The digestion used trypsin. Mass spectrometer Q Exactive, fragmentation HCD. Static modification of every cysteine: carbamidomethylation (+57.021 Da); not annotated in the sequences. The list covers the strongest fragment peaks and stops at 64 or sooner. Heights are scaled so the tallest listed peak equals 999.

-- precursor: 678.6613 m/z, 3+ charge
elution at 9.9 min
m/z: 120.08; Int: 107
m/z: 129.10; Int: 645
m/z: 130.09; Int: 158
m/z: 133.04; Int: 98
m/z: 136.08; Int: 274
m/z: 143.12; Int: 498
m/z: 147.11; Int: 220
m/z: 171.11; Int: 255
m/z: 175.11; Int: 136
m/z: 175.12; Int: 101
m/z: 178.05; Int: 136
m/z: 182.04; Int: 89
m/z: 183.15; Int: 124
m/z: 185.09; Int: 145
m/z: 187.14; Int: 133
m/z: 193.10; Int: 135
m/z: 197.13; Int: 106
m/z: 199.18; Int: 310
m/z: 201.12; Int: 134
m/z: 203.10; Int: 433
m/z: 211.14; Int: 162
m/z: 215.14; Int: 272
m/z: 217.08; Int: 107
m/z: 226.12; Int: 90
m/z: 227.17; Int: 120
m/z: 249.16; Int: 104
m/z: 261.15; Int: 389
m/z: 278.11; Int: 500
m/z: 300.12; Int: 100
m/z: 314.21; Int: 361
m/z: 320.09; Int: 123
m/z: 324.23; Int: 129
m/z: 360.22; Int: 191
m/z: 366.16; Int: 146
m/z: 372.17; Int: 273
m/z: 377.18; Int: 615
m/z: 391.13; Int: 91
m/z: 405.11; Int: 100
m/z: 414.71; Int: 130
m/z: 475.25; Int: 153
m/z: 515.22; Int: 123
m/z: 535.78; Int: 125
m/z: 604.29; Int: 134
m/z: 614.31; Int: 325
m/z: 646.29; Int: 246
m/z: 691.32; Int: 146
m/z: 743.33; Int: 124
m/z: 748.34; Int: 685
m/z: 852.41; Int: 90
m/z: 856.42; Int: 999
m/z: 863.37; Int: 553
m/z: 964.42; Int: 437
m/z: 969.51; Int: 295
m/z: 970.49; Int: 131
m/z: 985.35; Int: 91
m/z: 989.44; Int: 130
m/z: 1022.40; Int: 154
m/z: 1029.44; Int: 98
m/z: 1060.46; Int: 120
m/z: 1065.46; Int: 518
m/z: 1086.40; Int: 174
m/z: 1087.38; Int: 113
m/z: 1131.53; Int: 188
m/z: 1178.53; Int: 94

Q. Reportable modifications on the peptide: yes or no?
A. No modifications to list.

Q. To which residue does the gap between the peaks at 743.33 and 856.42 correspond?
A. The interval measures 113.09 and matches leucine or isoleucine (L/I), residue mass 113.08.

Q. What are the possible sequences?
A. {"LKDCEPLITTDGSEDVNK": "99%"}

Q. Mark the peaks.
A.
y1-H2O 129.10
y1-NH3 130.09
imm. C(cam) 133.04
y1 147.11
int(TT-CO) 175.11
int(PL-CO) 183.15
int(TT-H2O) 185.09
int(IT-CO) 187.14
int(IT-H2O) 197.13
int(LI-CO) 199.18
int(TT) 203.10
int(PL) 211.14
int(IT) 215.14
int(TD) 217.08
int(LI) 227.17
y2 261.15
int(PLI) 324.23
y3 360.22
y7-NH3²⁺ 366.16
b6²⁺ 372.17
int(DCE) 405.11
y4 475.25
b9²⁺ 535.78
y5 604.29
b5 646.29
y6 691.32
b6 743.33
y7 748.34
b7 856.42
y8 863.37
y9 964.42
b8 969.51
y10 1065.46

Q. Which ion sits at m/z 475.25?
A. m/z 475.25 is identified as y4, representing the last 4 residues (DVNK), charge 1+.

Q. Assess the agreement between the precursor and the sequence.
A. Theoretical m/z = 678.6614, thus error = -0.1 ppm.

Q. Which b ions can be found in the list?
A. b5, b6, b7, b8 and b9.

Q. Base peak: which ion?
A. m/z 856.42 corresponds to b7, i.e. the first 7 residues (LKDCEPL), charge 1+.